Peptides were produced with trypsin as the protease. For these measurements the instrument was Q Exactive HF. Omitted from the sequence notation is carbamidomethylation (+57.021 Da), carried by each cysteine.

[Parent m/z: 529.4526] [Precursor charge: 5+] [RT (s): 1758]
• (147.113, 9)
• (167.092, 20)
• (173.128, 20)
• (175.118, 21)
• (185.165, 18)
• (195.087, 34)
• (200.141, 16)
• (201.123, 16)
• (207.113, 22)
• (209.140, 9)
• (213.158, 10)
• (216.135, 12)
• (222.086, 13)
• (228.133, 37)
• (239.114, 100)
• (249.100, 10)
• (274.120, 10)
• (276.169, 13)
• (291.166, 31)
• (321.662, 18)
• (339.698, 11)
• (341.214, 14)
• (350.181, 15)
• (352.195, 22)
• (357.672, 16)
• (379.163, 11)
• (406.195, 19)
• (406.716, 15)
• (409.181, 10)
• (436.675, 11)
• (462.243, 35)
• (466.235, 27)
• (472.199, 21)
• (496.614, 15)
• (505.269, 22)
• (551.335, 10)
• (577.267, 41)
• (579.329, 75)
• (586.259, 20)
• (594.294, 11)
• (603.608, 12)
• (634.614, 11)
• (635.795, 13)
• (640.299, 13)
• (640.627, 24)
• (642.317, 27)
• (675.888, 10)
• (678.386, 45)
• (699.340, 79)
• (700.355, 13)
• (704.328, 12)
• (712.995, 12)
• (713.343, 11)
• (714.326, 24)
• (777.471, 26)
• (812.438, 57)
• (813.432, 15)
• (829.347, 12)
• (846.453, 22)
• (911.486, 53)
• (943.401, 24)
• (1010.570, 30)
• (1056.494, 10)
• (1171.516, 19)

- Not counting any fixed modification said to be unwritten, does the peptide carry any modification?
  No, none to report.

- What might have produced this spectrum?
  SKGSFSIQHTYHVDINDHDWTR
Conf.: 99%

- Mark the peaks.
    175.118 y1
  216.135 b2
  276.169 y2
  357.672 y5++
  379.163 int(GSFS)
  462.243 y3
  472.199 y7++
  577.267 y4
  586.259 y9++
  594.294 b6
  603.608 y14+++
  635.795 y10++
  704.328 y11++
  712.995 y17+++
  714.326 y5
  829.347 y6
  943.401 y7
  1056.494 y8
  1171.516 y9